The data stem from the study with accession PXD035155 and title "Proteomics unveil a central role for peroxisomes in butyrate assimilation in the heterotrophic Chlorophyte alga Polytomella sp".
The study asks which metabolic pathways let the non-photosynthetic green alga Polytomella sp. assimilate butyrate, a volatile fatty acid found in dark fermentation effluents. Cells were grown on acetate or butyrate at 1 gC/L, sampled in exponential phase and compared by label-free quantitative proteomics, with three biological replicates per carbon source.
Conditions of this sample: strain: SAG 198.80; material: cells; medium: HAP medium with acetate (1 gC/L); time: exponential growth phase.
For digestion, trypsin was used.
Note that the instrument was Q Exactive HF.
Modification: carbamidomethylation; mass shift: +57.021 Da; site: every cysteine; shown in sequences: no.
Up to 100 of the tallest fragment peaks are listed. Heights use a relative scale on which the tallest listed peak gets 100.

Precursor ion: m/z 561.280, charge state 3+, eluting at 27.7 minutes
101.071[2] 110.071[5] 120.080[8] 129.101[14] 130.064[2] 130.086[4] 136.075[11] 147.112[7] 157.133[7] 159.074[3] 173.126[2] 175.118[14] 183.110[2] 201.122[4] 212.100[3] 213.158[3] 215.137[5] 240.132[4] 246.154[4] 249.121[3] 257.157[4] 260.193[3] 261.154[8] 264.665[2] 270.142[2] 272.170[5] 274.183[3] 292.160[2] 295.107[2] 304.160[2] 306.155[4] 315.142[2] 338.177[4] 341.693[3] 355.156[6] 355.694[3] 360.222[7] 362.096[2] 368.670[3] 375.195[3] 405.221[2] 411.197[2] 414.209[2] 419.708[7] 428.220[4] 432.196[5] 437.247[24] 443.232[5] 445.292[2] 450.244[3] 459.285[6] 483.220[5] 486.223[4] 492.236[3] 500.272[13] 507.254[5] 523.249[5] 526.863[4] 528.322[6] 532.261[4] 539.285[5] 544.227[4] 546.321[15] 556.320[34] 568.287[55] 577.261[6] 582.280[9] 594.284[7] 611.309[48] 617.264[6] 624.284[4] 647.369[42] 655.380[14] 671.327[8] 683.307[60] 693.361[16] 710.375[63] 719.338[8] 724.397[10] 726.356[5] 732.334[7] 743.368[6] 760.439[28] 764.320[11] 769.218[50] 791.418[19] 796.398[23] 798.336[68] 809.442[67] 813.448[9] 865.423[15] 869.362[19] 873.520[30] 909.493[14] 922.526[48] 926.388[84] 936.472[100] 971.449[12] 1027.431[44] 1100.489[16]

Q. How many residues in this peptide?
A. The peptide has 14 residues.

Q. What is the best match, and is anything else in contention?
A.
- KQWIVTGADDMYVR	secure

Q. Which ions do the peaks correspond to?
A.
mz,ion
101.071,imm. Q
120.080,b2-18(2+)
136.075,imm. Y
175.118,y1
240.132,b2-17
257.157,b2
274.183,y2
362.096,internal-DDM
428.220,internal-QWI
437.247,y3
443.232,b3
500.272,b9(2+)
528.322,a4
539.285,b4-17
556.320,b4
568.287,y4
655.380,b5
683.307,y5
798.336,y6
813.448,b7
869.362,y7
926.388,y8
1027.431,y9
Probable second peptide in the scan: KPEQQVVLLTSVVNK, charge 3, m/z 561.33; its peaks: y1 147.112, y2 261.154, y4 459.285, b5 611.309, b6 710.375, b7 809.442, b8 922.526